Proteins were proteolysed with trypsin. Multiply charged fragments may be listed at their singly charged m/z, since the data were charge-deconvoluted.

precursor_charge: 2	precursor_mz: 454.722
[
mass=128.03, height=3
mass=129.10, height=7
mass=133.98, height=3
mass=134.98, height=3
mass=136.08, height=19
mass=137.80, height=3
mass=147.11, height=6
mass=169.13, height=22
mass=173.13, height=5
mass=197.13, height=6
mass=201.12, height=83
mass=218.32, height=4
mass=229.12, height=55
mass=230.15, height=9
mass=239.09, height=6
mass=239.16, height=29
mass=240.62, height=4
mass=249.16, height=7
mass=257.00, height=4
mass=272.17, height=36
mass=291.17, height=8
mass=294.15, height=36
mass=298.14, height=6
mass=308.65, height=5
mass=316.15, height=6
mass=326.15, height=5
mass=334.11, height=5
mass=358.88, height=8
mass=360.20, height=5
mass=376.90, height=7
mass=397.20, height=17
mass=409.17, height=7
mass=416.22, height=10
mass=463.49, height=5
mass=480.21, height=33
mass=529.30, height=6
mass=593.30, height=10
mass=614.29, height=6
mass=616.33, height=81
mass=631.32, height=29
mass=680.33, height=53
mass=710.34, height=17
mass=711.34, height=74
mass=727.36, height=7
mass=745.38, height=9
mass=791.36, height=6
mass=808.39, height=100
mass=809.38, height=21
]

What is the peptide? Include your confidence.
VESIADM(+15.99)K (prob. 0.99)

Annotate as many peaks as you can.
- y1, 147.11
- y2, 294.15
- y3, 409.17
- y4, 480.21
- y5, 593.30
- y6, 680.33
- y7, 809.38
- b2, 229.12
- b3, 316.15
- y1-18, 129.10
- y2-64, 230.15
- y4-64, 416.22
- y5-64, 529.30
- y6-64, 616.33
- y7-18, 791.36
- b3-18, 298.14
- a2, 201.12
- internal-ADM(+15.99), 334.11

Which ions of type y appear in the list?
y1, y2, y3, y4, y5, y6 and y7.

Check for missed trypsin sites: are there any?
No missed cleavages.

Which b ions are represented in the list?
b2 and b3.